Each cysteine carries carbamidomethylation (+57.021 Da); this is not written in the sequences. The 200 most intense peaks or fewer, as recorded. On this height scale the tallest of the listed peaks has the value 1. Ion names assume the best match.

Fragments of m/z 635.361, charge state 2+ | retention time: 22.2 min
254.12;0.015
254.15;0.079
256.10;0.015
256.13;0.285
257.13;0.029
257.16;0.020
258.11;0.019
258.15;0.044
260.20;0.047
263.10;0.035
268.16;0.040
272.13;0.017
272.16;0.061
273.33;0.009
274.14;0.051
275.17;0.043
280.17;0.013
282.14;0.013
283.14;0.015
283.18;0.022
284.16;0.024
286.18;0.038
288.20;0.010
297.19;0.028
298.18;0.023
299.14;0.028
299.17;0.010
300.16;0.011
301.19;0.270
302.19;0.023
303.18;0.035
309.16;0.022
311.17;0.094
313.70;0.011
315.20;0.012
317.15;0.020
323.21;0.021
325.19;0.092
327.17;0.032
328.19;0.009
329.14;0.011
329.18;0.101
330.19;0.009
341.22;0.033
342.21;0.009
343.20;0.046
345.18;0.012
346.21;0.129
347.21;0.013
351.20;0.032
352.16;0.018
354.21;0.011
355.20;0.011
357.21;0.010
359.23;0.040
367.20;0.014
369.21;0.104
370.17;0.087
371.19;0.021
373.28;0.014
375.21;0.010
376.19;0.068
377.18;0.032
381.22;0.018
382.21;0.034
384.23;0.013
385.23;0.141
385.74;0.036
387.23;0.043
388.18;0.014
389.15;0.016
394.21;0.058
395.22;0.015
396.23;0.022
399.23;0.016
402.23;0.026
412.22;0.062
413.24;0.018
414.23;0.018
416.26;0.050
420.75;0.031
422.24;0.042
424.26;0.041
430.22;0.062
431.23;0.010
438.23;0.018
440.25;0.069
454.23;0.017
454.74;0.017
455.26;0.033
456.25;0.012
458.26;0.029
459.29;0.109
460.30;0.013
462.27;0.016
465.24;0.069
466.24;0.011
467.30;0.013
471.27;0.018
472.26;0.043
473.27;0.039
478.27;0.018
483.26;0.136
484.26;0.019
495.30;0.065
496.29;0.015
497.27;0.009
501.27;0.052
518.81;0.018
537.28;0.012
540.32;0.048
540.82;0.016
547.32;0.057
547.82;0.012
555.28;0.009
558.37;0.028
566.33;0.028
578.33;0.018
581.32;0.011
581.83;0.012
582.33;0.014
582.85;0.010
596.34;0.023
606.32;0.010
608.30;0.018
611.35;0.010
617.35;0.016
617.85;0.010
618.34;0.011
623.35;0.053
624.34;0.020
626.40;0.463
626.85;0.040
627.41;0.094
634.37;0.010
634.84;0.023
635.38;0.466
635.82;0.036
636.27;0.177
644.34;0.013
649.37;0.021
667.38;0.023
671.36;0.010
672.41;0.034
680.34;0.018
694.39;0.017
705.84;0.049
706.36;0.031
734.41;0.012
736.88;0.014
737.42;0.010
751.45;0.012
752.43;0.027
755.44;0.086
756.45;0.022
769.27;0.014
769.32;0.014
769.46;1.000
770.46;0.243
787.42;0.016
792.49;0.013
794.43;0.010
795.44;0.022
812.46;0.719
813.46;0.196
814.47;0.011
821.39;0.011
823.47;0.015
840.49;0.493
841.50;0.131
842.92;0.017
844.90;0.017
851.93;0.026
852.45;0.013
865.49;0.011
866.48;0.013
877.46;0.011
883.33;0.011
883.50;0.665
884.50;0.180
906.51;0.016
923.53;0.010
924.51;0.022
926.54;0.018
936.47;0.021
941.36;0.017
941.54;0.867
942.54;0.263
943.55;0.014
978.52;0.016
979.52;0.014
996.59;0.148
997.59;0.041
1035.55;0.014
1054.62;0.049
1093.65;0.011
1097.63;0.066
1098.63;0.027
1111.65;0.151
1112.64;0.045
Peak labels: 254.15 is int. GLT-H2O | 257.16 is y2-H2O | 258.15 is y2-NH3 | 268.16 is int. LTA-H2O | 272.16 is int. GLT | 275.17 is y2 | 283.14 is int. APN | 286.18 is int. LTA | 301.19 is a4 | 302.19 is a4 isotope | 311.17 is b4-H2O | 329.18 is b4 | 330.19 is b4 isotope | 343.20 is int. AGLT | 346.21 is y3 | 347.21 is y3 isotope | 382.21 is int. APNV | 385.23 is y7++ | 385.74 is y7++ isotope | 412.22 is b5-H2O | 420.75 is y8++ | 424.26 is int. PNVL | 459.29 is y4 | 460.30 is y4 isotope | 462.27 is y9-H2O++ | 471.27 is y9++ | 473.27 is a6 | 483.26 is b6-H2O | 495.30 is int. PNVLA | 501.27 is b6 | 518.81 is y10-H2O++ | 547.32 is y11-H2O++ | 547.82 is y11-H2O++ isotope | 558.37 is y5 | 623.35 is int. PNVLAQ | 626.85 is precursor-NH3++ | 672.41 is y6 | 752.43 is y7-NH3 | 769.46 is y7 | 770.46 is y7 isotope | 823.47 is y8-NH3 | 840.49 is y8 | 841.50 is y8 isotope | 906.51 is b10-H2O | 923.53 is y9-H2O | 924.51 is b10 | 941.54 is y9 | 942.54 is y9 isotope | 943.55 is y9 2nd isotope | 978.52 is b11-NH3 | 979.52 is b11-NH3 isotope | 1054.62 is y10 | 1093.65 is y11-H2O | 1111.65 is y11
Possible sequences:
  SAGLTAPNVLAQK - 0.99
Formula: C55H96N16O18; Matched intensity: 45%; Bond coverage: 10 of 12; Source protein: Polyketide synthase type I (MXAN_4529, Q1D3S6); Protein positions: 307-319; Measured neutral mass: 1268.707 Da; Stretches of unproven order: S1-A2, Q12-K13

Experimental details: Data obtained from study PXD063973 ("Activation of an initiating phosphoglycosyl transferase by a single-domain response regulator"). organism=Myxococcus xanthus DK 1622. Experimental condition: strain: DK1622 background; material: cells. The sample was digested using trypsin. The spectra come from Orbitrap Exploris 480, and fragmentation was by HCD.